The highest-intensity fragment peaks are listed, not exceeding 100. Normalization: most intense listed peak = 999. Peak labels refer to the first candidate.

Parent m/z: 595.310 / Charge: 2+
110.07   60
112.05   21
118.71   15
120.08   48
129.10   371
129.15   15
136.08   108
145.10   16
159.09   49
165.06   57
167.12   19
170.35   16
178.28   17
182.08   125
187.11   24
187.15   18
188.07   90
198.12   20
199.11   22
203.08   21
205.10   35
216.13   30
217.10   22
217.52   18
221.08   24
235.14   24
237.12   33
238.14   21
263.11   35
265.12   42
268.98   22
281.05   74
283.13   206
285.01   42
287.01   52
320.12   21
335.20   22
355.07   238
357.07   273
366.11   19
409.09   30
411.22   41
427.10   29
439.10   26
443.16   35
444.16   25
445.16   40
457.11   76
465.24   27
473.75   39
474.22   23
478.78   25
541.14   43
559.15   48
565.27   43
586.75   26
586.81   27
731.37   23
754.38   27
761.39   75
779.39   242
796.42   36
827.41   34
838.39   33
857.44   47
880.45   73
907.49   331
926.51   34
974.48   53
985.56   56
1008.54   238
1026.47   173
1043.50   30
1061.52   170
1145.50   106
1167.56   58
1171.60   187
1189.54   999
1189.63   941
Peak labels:
ion	m/z
immonium F	120.08
immonium Y	136.08
y1+	182.08
b2-H2O+	198.12
b2-NH3+	199.11
b2+	216.13
y2-H2O+	265.12
y2+	283.13
y3+	411.22
b5+	565.27
b7-H2O+	761.39
b7+	779.39
y7+	827.41
b8+	907.49
y8+	974.48
b9+	1008.54
y9-H2O+	1043.50
y9+	1061.52
Peptide: KSFSDTLKTY
Certainty: confident
Modified residues: none
Formula: C54H84N12O18
Share of listed intensity explained: 27%
Bonds covered: 7 of 9
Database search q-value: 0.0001
Protein: Programmed cell death protein 10 (PDCD10, Q9BUL8)
Species: Homo sapiens
Observed mass: 1188.605 Da
Residues the ladder does not order: S4-D5, T6-L7

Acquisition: Species of origin: Homo sapiens. No digest: the peptides were measured without adding a protease. Instrument used: Orbitrap Ascend.